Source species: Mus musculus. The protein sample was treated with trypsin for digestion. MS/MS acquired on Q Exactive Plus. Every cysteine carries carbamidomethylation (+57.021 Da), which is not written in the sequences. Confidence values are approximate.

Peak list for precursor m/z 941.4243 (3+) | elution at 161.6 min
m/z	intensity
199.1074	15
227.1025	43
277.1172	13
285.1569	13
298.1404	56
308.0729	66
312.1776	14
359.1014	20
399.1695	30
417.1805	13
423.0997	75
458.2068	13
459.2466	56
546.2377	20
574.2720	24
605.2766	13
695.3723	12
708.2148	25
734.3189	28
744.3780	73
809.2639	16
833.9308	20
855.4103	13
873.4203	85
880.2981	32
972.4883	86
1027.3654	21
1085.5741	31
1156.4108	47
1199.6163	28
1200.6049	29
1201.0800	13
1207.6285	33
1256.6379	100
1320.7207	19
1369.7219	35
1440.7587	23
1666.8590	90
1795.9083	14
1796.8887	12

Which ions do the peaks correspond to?
int. EP-CO = 199.1074, int. EP = 227.1025, int. FE = 277.1172, int. LGN = 285.1569, int. PEA = 298.1404, b2 = 308.0729, y2 = 312.1776, b3-CH4SO = 359.1014, b3 = 423.0997, int. PGMTA = 458.2068, y3 = 459.2466, y4 = 574.2720, int. PGMTAF = 605.2766, b6 = 708.2148, y6 = 744.3780, b7 = 809.2639, y15++ = 833.9308, y7-H2O = 855.4103, y7 = 873.4203, b8 = 880.2981, y8 = 972.4883, b9 = 1027.3654, y9 = 1085.5741, b10 = 1156.4108, y10 = 1199.6163, y11 = 1256.6379, y12 = 1369.7219, y13 = 1440.7587, y15 = 1666.8590, y16 = 1795.9083

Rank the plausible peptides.
M[+15.9949]CDPGMTAFEPEALGNLVEGLDFHR - confident

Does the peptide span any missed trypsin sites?
There are none.

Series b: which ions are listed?
b2, b3, b6, b7, b8, b9 and b10.

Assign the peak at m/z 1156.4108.
The signal at m/z 1156.4108 is annotated b10: the first 10 residues (MCDPGMTAFE), charge 1+.

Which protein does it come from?
Calcium/calmodulin-dependent protein kinase type II subunit alpha (Camk2a, P11798), residues 372 to 396.